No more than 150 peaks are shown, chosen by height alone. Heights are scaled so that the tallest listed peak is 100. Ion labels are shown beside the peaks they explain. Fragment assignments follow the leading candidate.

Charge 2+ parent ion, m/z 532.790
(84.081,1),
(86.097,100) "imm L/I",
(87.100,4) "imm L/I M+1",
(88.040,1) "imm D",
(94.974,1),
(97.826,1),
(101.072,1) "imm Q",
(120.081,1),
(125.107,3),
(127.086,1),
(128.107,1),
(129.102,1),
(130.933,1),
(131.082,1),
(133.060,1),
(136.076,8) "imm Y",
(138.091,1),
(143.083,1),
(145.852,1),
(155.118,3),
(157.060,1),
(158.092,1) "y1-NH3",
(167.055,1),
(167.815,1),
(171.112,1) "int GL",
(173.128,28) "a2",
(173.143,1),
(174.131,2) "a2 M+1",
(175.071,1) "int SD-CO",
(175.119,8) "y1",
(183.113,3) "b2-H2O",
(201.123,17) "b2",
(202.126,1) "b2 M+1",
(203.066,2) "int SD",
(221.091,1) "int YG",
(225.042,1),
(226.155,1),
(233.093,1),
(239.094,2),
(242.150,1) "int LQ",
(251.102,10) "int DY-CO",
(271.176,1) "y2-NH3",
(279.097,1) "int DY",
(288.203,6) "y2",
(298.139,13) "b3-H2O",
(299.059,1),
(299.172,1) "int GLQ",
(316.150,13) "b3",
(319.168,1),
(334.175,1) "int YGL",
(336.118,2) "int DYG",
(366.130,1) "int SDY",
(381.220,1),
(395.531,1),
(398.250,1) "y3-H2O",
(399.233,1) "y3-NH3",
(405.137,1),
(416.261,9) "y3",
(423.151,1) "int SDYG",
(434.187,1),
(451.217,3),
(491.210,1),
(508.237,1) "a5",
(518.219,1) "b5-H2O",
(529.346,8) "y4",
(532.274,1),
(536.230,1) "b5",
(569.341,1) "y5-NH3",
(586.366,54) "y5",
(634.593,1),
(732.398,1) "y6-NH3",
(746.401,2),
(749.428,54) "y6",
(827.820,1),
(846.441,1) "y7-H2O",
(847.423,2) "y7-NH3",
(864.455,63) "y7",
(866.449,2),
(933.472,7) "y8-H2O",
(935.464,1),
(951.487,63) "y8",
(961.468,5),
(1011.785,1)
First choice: LSDYGLQLR
Confidence in the match: 99%
Other candidates: -
Chemical formula: C47H77N13O15
Calculated monoisotopic mass: 1063.5662 Da
Intensity explained: 93%
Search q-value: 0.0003
Protein's organism: Pseudomonas aeruginosa
Precursor neutral mass: 1063.565 Da
Order not shown by the fragments: none

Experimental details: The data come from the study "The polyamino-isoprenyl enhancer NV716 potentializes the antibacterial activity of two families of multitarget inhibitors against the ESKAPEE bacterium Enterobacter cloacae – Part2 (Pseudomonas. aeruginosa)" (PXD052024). Organism of origin: Pseudomonas aeruginosa BWHPSA046. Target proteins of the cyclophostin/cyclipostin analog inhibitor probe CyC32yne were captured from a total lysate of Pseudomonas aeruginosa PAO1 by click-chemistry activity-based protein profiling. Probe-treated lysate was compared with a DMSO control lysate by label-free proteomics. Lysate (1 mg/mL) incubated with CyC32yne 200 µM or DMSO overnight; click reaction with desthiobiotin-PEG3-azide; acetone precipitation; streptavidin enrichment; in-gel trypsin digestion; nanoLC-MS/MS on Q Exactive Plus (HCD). Sample conditions: strain: PAO1; material: total cell lysate; extract: streptavidin enrichment of desthiobiotin-clicked proteins. Protein cleavage by trypsin. Note that the instrument was Q Exactive Plus. Note that fragments of known charge are reported as if singly charged.